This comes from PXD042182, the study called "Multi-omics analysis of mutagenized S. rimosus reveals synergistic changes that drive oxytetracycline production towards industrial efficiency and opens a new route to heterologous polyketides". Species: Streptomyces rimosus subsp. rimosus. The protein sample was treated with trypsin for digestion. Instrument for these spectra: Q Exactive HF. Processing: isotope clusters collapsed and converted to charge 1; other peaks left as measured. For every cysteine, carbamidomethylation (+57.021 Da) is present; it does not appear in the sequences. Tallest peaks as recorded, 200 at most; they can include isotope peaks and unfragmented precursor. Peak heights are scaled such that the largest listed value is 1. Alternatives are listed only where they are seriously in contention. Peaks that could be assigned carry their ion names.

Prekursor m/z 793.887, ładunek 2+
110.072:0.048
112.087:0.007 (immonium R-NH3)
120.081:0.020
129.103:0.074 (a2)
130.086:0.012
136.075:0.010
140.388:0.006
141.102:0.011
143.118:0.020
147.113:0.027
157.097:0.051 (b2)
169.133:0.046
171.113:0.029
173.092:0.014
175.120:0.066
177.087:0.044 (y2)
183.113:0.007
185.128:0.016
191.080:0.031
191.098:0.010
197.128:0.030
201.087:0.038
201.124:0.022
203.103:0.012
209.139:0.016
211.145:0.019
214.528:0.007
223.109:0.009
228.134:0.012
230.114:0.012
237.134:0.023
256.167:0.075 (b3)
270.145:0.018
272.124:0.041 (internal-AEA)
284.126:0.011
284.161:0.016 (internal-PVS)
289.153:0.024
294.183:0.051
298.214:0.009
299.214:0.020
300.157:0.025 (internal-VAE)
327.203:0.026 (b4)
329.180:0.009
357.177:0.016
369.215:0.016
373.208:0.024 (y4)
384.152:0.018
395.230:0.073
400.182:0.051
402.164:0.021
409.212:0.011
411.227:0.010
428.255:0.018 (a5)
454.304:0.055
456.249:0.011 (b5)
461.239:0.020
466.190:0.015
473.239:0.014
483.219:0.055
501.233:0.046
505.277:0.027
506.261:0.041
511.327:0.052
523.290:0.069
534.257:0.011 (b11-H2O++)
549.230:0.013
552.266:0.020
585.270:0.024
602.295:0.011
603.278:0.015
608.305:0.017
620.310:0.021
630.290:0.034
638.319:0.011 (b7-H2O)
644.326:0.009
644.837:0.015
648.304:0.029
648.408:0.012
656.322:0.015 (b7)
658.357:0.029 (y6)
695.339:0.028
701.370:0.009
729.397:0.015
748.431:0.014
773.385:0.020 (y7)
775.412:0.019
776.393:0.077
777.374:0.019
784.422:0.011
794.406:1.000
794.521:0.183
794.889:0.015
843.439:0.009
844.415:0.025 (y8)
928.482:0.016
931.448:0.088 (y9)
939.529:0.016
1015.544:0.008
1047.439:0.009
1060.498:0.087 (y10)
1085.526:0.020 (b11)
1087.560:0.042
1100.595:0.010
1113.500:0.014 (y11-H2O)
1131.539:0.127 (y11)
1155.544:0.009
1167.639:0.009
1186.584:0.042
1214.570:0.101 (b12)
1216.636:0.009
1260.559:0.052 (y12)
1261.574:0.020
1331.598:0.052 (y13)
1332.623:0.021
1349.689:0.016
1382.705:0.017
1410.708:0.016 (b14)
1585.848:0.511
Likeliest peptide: GVVAEAESADREPVSA, probability 0.99
Elemental formula: C65H107N19O27
Monoisotopic mass: 1585.7584 Da
From protein: N,N'-diacetyllegionaminic acid synthase (legI, A0ABY3Z0E1)
Species: Streptomyces rimosus
Specificity: one end was not made by the enzyme
Residues the ladder does not order: G1-V2, P13-V14, S15-A16